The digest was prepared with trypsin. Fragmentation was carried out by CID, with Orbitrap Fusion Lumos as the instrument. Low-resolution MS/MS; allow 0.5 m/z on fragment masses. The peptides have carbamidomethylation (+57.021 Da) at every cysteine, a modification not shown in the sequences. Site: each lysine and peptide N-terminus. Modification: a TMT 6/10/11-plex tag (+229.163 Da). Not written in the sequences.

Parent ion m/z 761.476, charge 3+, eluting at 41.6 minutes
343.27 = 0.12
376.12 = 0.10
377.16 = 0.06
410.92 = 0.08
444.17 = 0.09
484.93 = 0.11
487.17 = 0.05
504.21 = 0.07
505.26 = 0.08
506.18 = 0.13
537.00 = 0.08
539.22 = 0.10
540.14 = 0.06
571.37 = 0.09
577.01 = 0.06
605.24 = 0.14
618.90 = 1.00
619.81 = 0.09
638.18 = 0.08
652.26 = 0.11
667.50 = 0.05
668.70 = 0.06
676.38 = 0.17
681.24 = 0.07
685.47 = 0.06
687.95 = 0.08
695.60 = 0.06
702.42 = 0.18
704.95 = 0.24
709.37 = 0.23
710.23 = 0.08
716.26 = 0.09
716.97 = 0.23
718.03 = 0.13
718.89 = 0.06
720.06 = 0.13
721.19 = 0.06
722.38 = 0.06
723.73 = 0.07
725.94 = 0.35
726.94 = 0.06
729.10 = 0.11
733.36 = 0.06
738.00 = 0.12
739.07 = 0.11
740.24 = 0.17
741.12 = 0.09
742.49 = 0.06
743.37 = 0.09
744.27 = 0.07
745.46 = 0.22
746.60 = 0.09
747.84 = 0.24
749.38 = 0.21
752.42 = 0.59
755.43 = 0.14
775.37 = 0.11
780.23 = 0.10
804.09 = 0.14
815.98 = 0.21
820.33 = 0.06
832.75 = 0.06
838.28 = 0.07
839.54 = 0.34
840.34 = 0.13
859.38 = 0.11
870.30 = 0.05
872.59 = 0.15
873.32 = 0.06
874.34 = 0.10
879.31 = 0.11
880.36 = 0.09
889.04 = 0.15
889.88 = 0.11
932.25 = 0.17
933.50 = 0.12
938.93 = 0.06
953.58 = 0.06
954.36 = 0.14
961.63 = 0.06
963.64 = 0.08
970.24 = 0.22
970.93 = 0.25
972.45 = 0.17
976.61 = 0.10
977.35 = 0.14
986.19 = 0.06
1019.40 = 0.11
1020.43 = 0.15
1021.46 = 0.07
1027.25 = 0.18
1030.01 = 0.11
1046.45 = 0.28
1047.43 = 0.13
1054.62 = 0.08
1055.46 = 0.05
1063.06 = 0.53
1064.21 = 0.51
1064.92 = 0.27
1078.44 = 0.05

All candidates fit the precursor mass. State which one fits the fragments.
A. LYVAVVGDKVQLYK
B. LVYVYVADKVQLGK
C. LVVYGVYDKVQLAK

A

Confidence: 99%
Peak annotations: b1 = 343.27 | y1 = 376.12 | b2 = 506.18 | y2 = 539.22 | b3 = 605.24 | y6^2+ = 618.90 | y3 = 652.26 | b4 or y7^2+ = 676.38 | b9^2+ = 702.42 | y8^2+ = 704.95 | b10^2+ = 752.42 | b5 = 775.37 | y10^2+ = 804.09 | b11^2+ = 815.98 | y11^2+ = 839.54 | b12^2+ = 872.59 | y12^2+ = 889.04 | b13^2+ = 954.36 | y13^2+ = 970.93